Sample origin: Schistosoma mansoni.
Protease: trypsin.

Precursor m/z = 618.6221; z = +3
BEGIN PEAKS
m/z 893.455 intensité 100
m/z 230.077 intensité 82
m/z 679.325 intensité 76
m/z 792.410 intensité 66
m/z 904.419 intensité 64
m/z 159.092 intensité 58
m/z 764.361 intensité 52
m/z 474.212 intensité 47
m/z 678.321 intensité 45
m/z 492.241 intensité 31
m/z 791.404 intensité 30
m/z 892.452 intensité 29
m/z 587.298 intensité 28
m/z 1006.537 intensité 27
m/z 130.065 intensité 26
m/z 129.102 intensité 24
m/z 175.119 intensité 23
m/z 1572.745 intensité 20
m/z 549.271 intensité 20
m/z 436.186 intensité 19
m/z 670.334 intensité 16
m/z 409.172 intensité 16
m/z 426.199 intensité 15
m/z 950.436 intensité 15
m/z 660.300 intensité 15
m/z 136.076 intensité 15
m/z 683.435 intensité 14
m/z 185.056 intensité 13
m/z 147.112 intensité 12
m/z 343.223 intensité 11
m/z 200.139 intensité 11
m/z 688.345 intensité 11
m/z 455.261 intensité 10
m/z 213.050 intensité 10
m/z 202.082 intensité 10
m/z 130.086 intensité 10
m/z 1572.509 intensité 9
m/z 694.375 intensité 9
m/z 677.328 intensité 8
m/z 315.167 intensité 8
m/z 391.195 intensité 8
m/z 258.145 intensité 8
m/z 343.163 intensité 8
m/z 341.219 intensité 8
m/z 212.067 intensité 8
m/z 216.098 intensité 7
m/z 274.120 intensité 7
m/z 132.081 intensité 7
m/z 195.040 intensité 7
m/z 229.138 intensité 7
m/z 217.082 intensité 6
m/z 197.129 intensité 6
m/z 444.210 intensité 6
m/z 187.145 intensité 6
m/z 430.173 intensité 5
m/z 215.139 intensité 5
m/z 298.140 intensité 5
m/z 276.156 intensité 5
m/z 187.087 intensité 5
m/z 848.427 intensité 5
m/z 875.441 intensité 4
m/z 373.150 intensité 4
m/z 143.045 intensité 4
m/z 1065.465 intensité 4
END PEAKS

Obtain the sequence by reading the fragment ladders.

With a charge of 3+, the precursor at m/z 618.6221 amounts to 1852.844 Da as a neutral molecule.

For the y series, read from the C-terminus and start from water plus a proton (19.018):
y1 147.112: +128.094 = K
y2 276.156: +129.044 = E
y3 436.186: +160.030 = C(+57.02)
y4 549.271: +113.085 = L/I
y5 677.328: +128.057 = Q
y6 764.361: +87.033 = S
y7 950.436: +186.075 = W
y8 1065.465: +115.029 = D
From the last y ion to the intact peptide (MH+): 788.39 = an unread stretch

b series, reading in from the N-terminus, initial value a proton (1.007):
b? 474.212: +473.205 = an unread stretch
b? 587.298: +113.086 = L/I
b? 688.345: +101.047 = T
b? 904.419: +216.074 = a gap that could be D + T, or E + S

From b 688.345, y 1065.465 and the neutral mass: 101.05 = T

Reading, N- to C-terminus: {473.205}LTTDWSQLC[Carbamidomethyl]EK (unresolved stretches are given as masses). L = Leu or Ile.

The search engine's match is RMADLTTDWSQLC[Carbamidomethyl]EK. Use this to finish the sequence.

473.205 = RMAD (calculated 473.206)
Peptide mass: 1852.845 Da (calculated).

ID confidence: very strong, 99%
Peak identities: y1-H2O 129.102, y1-NH3 130.086, y1 147.112, immonium W 159.092, y2-H2O 258.145, y2 276.156, y3 436.186, b4 474.212, y4 549.271, b5 587.298, y5-NH3 660.300, b6-H2O 670.334, y5 677.328, b6 688.345, y6 764.361, b8 904.419, y7 950.436, y8 1065.465
Probable co-eluting peptide: DNLTLWTSER (2+, m/z 617.81): y1 175.119, b2 230.077, b3 343.163, y3 391.195, b4 444.210, y4 492.241, y5 678.321, y6 791.404, y7 892.452